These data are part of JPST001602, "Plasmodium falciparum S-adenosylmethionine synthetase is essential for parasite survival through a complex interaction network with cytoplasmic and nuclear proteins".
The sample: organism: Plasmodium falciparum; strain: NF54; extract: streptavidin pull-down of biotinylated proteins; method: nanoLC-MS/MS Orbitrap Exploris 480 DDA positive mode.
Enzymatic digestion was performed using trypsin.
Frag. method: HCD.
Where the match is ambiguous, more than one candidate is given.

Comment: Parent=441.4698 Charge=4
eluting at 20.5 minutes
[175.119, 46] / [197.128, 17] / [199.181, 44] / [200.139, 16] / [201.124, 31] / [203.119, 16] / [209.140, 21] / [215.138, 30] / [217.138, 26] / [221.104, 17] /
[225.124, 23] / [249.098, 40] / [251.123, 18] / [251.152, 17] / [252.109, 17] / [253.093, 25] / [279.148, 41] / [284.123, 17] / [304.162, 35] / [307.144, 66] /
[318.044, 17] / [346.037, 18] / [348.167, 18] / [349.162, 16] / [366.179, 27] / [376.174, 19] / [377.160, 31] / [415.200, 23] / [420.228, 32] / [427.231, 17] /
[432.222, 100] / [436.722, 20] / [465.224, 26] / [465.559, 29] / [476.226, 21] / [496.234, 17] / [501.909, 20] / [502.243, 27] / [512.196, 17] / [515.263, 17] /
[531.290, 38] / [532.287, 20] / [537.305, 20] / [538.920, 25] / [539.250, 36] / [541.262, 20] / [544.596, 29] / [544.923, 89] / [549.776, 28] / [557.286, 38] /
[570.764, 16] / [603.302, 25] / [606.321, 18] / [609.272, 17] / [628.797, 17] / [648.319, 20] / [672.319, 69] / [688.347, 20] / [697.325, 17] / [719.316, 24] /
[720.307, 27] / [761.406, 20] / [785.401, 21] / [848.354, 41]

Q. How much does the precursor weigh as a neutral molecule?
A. 1761.850 Da, found by subtracting 1.00728 from the m/z and multiplying the difference by 4.

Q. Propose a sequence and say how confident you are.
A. LQQHVENELDHIC[Carbamidomethyl]K 99%

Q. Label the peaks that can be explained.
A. b2-NH3 (225.124), y4++ (279.148), y2 (307.144), int HVE-H2O (348.167), int HVE (366.179), y3 (420.228), y11+++ (465.224), y11+++ 13C (465.559), y4 (557.286), y10++ (628.797), y5 (672.319), y11++ (697.325), y6 (785.401)

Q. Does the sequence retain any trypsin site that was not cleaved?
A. The peptide contains none.

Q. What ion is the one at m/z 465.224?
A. The ion y11+++ accounts for m/z 465.224: the last 11 residues (HVENELDHICK), charge 3+.

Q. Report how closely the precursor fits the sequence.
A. m/z calculated: 441.4690. Resulting error: +1.9 ppm.

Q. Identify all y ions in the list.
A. y2, y3, y4, y5, y6, y10 and y11.